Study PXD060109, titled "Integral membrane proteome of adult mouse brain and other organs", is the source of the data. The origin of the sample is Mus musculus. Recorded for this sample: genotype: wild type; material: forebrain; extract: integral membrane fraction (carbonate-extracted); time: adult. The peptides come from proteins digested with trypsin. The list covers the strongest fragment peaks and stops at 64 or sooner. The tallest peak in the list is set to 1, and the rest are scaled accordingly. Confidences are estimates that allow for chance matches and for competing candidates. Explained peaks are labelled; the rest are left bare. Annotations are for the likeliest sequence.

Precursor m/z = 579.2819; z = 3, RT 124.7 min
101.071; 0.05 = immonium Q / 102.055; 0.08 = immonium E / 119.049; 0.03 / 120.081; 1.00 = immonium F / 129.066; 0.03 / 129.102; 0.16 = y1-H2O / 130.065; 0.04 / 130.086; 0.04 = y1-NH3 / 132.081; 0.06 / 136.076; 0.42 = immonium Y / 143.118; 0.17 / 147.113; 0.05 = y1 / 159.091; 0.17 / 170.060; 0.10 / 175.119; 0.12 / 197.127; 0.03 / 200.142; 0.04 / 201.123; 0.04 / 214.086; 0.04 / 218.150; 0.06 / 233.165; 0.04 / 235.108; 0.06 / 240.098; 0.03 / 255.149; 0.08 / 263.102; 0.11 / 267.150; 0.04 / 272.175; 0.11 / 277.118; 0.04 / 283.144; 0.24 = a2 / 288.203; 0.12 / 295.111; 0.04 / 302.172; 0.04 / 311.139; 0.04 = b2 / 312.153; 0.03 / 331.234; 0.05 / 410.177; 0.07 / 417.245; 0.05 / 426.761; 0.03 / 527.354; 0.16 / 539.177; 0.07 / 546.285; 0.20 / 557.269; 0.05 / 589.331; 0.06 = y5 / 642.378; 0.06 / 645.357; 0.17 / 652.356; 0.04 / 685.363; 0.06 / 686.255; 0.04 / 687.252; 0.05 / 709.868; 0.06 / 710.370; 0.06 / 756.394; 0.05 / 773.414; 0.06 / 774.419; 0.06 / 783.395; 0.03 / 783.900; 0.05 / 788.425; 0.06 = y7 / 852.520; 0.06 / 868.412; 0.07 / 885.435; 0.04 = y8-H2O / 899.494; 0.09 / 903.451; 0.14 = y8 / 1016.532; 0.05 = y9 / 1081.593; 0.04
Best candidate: YFFDFLDAQAENKK, 90%
Theoretical neutral mass: 1734.8253 Da
Precursor error: -0.8 ppm
Share of listed intensity explained: 42%
Bond coverage: 6 of 13
Precursor neutral mass: 1734.824 Da
Residues whose order the peaks leave open: Y1-F2, F3-F5, A8-Q9, A10-K13
Probably co-isolated: FM(+15.99)DEFFEQVEEIR [z=3] - y1 175.119, y2 288.203, b2 295.111, y3 417.245, b4 539.177, y4 546.285, y5 645.357, y6 773.414